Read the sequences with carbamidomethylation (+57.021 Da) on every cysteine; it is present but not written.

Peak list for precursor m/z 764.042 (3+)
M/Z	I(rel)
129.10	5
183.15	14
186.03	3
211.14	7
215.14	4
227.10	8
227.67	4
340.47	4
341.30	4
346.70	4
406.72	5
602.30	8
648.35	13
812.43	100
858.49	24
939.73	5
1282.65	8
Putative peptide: VGLYDESMLPEMLPIYYTR
ID confidence: low, 60%
Fragment assignments: a2 (129.10), LP-CO internal (183.15), LP internal (211.14), PE internal (227.10), y6 2+ (406.72), y4 (602.30), y6 (812.43), y10 (1282.65)

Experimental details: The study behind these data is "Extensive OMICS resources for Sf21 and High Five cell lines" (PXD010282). Species listed for the study: Spodoptera frugiperda and Trichoplusia ni. Recorded for this sample: strain: High Five; material: cells; extract: tryptic peptides, high pH reversed-phase prefractionated; method: MaxQuant Andromeda peak list, HCD FTMS. The peptides result from digestion with trypsin. Peaks come from MaxQuant's processed lists, in which most multiply charged fragments are given as 1+.